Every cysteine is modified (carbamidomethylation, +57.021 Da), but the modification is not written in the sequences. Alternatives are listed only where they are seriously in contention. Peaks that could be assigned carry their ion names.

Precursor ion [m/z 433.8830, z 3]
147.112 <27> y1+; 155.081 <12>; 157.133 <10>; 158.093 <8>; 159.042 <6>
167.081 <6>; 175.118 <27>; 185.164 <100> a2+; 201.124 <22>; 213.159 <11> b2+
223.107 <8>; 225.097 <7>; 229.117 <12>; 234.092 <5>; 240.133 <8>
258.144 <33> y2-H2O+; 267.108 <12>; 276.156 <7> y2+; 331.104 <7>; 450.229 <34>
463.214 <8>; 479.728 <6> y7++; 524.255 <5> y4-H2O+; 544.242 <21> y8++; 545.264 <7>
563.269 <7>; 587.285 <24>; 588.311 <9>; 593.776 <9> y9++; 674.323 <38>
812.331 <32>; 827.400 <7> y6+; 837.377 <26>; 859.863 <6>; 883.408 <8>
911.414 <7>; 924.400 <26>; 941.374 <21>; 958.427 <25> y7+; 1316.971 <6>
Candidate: LVEMEREHEK (near certain, 99%)
Elemental formula: C54H90N16O19S
Error: -1.3 ppm
Bond coverage: 6 of 9
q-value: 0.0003
Protein match: Uveal autoantigen with coiled-coil domains and ankyrin repeats (UACA, Q9BZF9)
Position in protein: 650-659
Order not fixed by the main ion series: E5-H8

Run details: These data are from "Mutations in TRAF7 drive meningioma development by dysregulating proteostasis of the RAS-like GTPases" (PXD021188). Sample origin: Homo sapiens. Conditions of this sample: material: primary meningeal cells; extract: tryptic digest, total proteome. enzyme=trypsin. The spectra were recorded on Q Exactive HF.